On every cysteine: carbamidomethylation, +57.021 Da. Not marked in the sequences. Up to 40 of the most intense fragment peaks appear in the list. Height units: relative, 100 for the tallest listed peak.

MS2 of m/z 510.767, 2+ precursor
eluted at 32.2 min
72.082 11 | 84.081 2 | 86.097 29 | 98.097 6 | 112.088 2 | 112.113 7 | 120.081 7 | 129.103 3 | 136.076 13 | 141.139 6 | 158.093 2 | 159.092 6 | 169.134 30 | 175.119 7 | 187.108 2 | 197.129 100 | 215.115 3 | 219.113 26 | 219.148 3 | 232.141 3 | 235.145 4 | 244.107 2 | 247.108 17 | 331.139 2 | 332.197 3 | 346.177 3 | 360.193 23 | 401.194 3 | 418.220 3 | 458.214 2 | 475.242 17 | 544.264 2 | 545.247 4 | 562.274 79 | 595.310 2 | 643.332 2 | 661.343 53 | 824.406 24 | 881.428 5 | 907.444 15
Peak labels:
175.119 → y1
232.141 → y2
418.220 → y3
475.242 → y4
562.274 → y5
661.343 → y6
824.406 → y7
881.428 → y8
197.129 → b2
360.193 → b3
158.093 → y1-NH3
215.115 → y2-NH3
401.194 → y3-NH3
458.214 → y4-NH3
544.264 → y5-H2O
545.247 → y5-NH3
643.332 → y6-H2O
112.113 → a1
169.134 → a2
332.197 → a3
187.108 → int VS
244.107 → int GW
331.139 → int SGW
72.082 → immonium V
86.097 → immonium L/I
112.088 → immonium R-NH3
136.076 → immonium Y
159.092 → immonium W
Leading candidate: (+26.02)-IGYVSGWGR
How sure: 90%
Mods: an acetaldehyde adduct on the N-terminus
Explained intensity: 82%
Bond coverage: 8 of 8

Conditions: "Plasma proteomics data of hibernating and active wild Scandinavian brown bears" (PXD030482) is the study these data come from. The specimen is from Ursus arctos arctos. Experimental condition: material: blood plasma (EDTA); extract: 50K MWCO filter permeate. For digestion, trypsin was used. Acquired on Q Exactive HF with HCD.